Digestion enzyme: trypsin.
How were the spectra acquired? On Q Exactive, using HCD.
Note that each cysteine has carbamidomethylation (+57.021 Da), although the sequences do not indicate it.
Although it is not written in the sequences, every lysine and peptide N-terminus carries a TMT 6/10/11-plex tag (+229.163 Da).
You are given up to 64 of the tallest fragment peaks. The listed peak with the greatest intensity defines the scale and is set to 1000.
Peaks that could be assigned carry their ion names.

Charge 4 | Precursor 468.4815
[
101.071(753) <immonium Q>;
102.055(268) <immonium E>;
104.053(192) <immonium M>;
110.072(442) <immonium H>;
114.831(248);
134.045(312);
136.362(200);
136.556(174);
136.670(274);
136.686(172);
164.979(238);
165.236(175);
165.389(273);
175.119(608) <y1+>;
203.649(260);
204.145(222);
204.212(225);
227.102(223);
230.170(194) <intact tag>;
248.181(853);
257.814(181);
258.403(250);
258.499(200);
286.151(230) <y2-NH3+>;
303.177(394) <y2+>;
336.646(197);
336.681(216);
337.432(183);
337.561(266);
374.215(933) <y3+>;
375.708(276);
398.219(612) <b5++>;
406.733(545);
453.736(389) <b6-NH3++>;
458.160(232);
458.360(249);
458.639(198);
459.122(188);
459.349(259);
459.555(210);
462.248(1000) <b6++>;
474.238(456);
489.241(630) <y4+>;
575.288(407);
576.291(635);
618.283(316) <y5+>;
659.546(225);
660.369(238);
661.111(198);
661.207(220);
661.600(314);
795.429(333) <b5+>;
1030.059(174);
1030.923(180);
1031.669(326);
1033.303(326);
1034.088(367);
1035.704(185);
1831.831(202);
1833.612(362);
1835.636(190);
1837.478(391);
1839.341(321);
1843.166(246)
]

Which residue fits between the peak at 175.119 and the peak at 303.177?
gap=128.058; residue=glutamine (Q); residue mass=128.059

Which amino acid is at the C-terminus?
That is arginine (R).

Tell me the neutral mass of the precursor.
It is 1869.897 Da, since (m/z − 1.00728) × 4 gives that value.

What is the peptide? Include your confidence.
QSVNHQMAQEDAQR (prob. 99%)

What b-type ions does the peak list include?
b5 and b6.

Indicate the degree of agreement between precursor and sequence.
The calculated value is m/z 468.4811, and the resulting error is +0.8 ppm.

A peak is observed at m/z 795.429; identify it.
m/z 795.429 = b5+; the first 5 residues (QSVNH), charge 1+.

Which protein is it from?
Annexin A7 (Anxa7, Q07076), residues 310 to 323.